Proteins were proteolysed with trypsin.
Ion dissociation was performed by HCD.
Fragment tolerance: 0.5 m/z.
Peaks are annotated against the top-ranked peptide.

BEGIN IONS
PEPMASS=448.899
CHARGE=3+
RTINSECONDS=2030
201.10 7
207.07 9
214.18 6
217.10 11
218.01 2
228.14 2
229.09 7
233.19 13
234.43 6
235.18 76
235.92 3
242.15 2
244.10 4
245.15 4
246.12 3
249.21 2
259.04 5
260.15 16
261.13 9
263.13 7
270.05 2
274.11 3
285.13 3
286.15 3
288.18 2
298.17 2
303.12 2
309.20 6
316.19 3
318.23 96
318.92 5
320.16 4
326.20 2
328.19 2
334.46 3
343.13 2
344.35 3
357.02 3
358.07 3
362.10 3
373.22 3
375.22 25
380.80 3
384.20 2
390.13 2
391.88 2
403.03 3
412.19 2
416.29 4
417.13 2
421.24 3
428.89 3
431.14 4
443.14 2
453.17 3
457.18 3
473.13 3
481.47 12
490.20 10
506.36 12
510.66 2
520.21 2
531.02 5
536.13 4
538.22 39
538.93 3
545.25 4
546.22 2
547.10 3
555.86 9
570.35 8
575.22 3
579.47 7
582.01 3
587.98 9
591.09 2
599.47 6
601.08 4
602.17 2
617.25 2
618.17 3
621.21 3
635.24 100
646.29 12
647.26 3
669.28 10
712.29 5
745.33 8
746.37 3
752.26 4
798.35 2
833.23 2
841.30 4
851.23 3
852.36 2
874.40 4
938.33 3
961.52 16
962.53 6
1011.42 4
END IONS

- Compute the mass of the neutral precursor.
  In daltons, 1343.675, from (m/z − 1.00728) × 3.

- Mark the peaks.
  {"260.15": "y2 +LK", "375.22": "y3 +D", "575.22": "y5 +AE", "712.29": "y6 +H", "1011.42": "y9 +GIE", "506.36": "y9++", "555.86": "y10++ +V", "235.18": "b2 +FS", "217.10": "b2-H2O", "207.07": "a2"}

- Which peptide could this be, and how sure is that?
  - FSVGIEHAEDLK (almost certain, 99%)